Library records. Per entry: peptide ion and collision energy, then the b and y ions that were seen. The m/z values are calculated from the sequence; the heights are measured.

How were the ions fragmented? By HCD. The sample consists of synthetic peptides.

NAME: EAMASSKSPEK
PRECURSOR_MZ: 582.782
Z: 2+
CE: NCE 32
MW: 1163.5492
147.113 -> 60.89 [y(1)]
201.087 -> 71.83 [b(2)]
460.240 -> 39.43 [y(4)]
482.742 -> 60.30 [y(9) 2+]
762.399 -> 54.54 [y(7)]
833.436 -> 100.00 [y(8)]
964.477 -> 46.12 [y(9)]
1035.514 -> 34.35 [y(10)]

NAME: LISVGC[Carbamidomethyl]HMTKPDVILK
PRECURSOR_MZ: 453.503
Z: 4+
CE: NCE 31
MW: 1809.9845
147.113 -> 13.27 [y(1)]
227.175 -> 14.22 [b(2)]
260.197 -> 11.46 [y(2)]
342.718 -> 8.59 [y(6) 2+]
373.281 -> 3.16 [y(3)]
406.766 -> 1.14 [y(7) 2+]
447.221 -> 0.82 [b(12) 3+]
447.905 -> 1.56 [y(11) 3+]
466.913 -> 6.87 [y(12) 3+]
472.349 -> 4.90 [y(4)]
499.935 -> 12.73 [y(13) 3+]
522.810 -> 2.10 [y(9) 2+]
528.946 -> 24.66 [y(14) 3+]
566.641 -> 1.50 [y(15) 3+]
587.376 -> 1.91 [y(5)]
591.339 -> 16.65 [y(10) 2+]
612.815 -> 2.20 [b(11) 2+]
671.354 -> 6.76 [y(11) 2+]
684.429 -> 17.59 [y(6)]
699.865 -> 100.00 [y(12) 2+]
719.863 -> 2.11 [b(13) 2+]
749.399 -> 15.84 [y(13) 2+]
792.915 -> 20.17 [y(14) 2+]
812.524 -> 2.28 [y(7)]
913.572 -> 6.81 [y(8)]
1044.612 -> 5.42 [y(9)]
1181.671 -> 1.39 [y(10)]

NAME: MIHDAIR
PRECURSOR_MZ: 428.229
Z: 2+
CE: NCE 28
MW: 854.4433
175.119 -> 12.45 [y(1)]
245.132 -> 3.88 [b(2)]
288.203 -> 1.70 [y(2)]
306.167 -> 100.00 [y(5) 2+]
359.240 -> 12.81 [y(3)]
362.709 -> 14.75 [y(6) 2+]
382.191 -> 8.50 [b(3)]
474.267 -> 33.72 [y(4)]
611.326 -> 35.82 [y(5)]
724.410 -> 4.77 [y(6)]

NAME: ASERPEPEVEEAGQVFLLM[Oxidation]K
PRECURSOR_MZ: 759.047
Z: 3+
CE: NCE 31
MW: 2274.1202
147.113 -> 23.50 [y(1)]
159.076 -> 4.58 [b(2)]
294.148 -> 36.87 [y(2)]
384.188 -> 7.63 [b(7) 2+]
407.232 -> 32.91 [y(3)]
444.220 -> 14.99 [b(4)]
448.709 -> 18.07 [b(8) 2+]
498.243 -> 26.44 [b(9) 2+]
520.316 -> 27.10 [y(4)]
541.273 -> 2.09 [b(5)]
562.765 -> 25.12 [b(10) 2+]
627.286 -> 25.66 [b(11) 2+]
662.804 -> 9.13 [b(12) 2+]
667.385 -> 50.83 [y(5)]
670.315 -> 45.14 [b(6)]
691.315 -> 6.62 [b(13) 2+]
755.344 -> 8.42 [b(14) 2+]
766.453 -> 25.59 [y(6)]
804.879 -> 10.03 [b(15) 2+]
894.512 -> 8.18 [y(7)]
896.411 -> 100.00 [b(8)]
951.533 -> 37.26 [y(8)]
995.479 -> 49.71 [b(9)]
1022.570 -> 17.60 [y(9)]
1124.522 -> 36.43 [b(10)]
1151.613 -> 8.72 [y(10)]
1253.564 -> 21.56 [b(11)]
1280.656 -> 4.90 [y(11)]
1324.602 -> 6.04 [b(12)]
1381.623 -> 7.50 [b(13)]
1509.682 -> 2.69 [b(14)]

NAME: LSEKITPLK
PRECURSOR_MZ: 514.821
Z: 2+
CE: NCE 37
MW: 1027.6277
147.113 -> 77.73 [y(1)]
201.123 -> 21.62 [b(2)]
260.197 -> 21.77 [y(2)]
330.166 -> 3.22 [b(3)]
336.700 -> 2.36 [b(6) 2+]
350.242 -> 13.84 [y(6) 2+]
357.250 -> 100.00 [y(3)]
385.226 -> 5.10 [b(7) 2+]
414.763 -> 2.85 [y(7) 2+]
458.297 -> 81.49 [y(4)]
571.381 -> 35.47 [y(5)]
672.393 -> 28.12 [b(6)]
699.476 -> 33.64 [y(6)]
769.445 -> 9.23 [b(7)]
828.519 -> 27.78 [y(7)]
882.529 -> 5.65 [b(8)]
915.551 -> 40.94 [y(8)]

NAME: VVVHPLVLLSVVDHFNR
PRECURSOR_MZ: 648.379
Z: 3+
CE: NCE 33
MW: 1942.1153
175.119 -> 20.28 [y(1)]
199.144 -> 70.61 [b(2)]
287.148 -> 29.54 [y(4) 2+]
289.162 -> 10.66 [y(2)]
298.213 -> 6.93 [b(3)]
344.662 -> 15.87 [y(5) 2+]
372.742 -> 3.51 [b(7) 2+]
394.196 -> 23.38 [y(6) 2+]
429.284 -> 6.42 [b(8) 2+]
435.271 -> 43.65 [b(4)]
436.230 -> 19.52 [y(3)]
443.730 -> 10.10 [y(7) 2+]
485.826 -> 4.79 [b(9) 2+]
487.246 -> 17.15 [y(8) 2+]
529.342 -> 6.59 [b(10) 2+]
543.788 -> 8.29 [y(9) 2+]
573.289 -> 73.88 [y(4)]
600.330 -> 15.54 [y(10) 2+]
645.408 -> 9.13 [b(6)]
649.864 -> 15.88 [y(11) 2+]
688.316 -> 69.43 [y(5)]
706.406 -> 9.05 [y(12) 2+]
744.477 -> 45.31 [b(7)]
754.933 -> 100.00 [y(13) 2+]
787.385 -> 74.27 [y(6)]
823.462 -> 24.71 [y(14) 2+]
857.561 -> 41.41 [b(8)]
886.453 -> 24.72 [y(7)]
970.645 -> 12.90 [b(9)]
973.485 -> 82.08 [y(8)]
1057.677 -> 16.27 [b(10)]
1086.569 -> 39.65 [y(9)]
1199.653 -> 20.26 [y(10)]
1298.722 -> 8.33 [y(11)]
1370.841 -> 4.03 [b(13)]
1411.806 -> 4.12 [y(12)]
1508.858 -> 13.60 [y(13)]

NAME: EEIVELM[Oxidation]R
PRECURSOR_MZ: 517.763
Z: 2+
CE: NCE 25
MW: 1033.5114
175.119 -> 3.87 [y(1)]
259.092 -> 35.52 [b(2)]
282.644 -> 0.27 [y(4) 2+]
322.154 -> 10.54 [y(2)]
332.178 -> 13.28 [y(5) 2+]
372.177 -> 11.82 [b(3)]
388.720 -> 12.12 [y(6) 2+]
435.238 -> 32.98 [y(3)]
453.242 -> 15.65 [y(7) 2+]
471.245 -> 1.79 [b(4)]
564.281 -> 100.00 [y(4)]
600.288 -> 0.63 [b(5)]
663.349 -> 78.08 [y(5)]
713.372 -> 0.44 [b(6)]
776.433 -> 31.74 [y(6)]
905.476 -> 1.06 [y(7)]

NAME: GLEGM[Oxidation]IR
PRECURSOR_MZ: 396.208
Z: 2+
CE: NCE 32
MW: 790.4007
171.113 -> 40.06 [b(2)]
175.119 -> 29.10 [y(1)]
246.634 -> 0.82 [y(4) 2+]
288.203 -> 13.79 [y(2)]
300.155 -> 0.81 [b(3)]
367.697 -> 0.78 [y(6) 2+]
435.238 -> 2.55 [y(3)]
492.260 -> 60.06 [y(4)]
621.302 -> 100.00 [y(5)]

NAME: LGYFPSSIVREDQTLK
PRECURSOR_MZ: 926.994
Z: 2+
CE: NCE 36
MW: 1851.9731
147.113 -> 26.34 [y(1)]
171.113 -> 8.37 [b(2)]
260.197 -> 13.92 [y(2)]
334.176 -> 70.80 [b(3)]
361.245 -> 8.82 [y(3)]
481.245 -> 2.07 [b(4)]
489.303 -> 6.51 [y(4)]
638.349 -> 2.33 [y(11) 2+]
686.875 -> 47.14 [y(12) 2+]
760.409 -> 17.53 [y(13) 2+]
841.941 -> 2.44 [y(14) 2+]
889.474 -> 6.84 [y(7)]
988.542 -> 7.94 [y(8)]
1101.626 -> 7.41 [y(9)]
1188.658 -> 12.46 [y(10)]
1275.690 -> 21.89 [y(11)]
1364.684 -> 10.98 [b(12)]
1372.743 -> 100.00 [y(12)]
1519.812 -> 8.15 [y(13)]

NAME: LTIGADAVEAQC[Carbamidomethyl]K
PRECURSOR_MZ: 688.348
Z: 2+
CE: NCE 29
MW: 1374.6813
147.113 -> 11.61 [y(1)]
215.139 -> 55.52 [b(2)]
307.143 -> 19.80 [y(2)]
385.245 -> 6.76 [b(4)]
435.202 -> 9.12 [y(3)]
506.239 -> 25.27 [y(4)]
571.309 -> 5.09 [b(6)]
581.282 -> 34.62 [y(11) 2+]
631.806 -> 4.22 [y(12) 2+]
635.282 -> 41.75 [y(5)]
734.350 -> 36.79 [y(6)]
805.387 -> 35.67 [y(7)]
920.414 -> 49.76 [y(8)]
991.451 -> 27.88 [y(9)]
1048.473 -> 100.00 [y(10)]
1161.557 -> 30.20 [y(11)]
1262.604 -> 4.53 [y(12)]

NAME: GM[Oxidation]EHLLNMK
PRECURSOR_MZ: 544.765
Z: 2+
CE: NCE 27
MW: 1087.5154
147.113 -> 100.00 [y(1)]
205.064 -> 12.60 [b(2)]
278.153 -> 11.59 [y(2)]
378.215 -> 21.06 [y(6) 2+]
392.196 -> 11.32 [y(3)]
442.737 -> 16.88 [y(7) 2+]
505.280 -> 10.99 [y(4)]
516.254 -> 19.20 [y(8) 2+]
618.364 -> 11.91 [y(5)]
811.377 -> 16.00 [b(7)]
884.466 -> 14.25 [y(7)]
942.417 -> 13.02 [b(8)]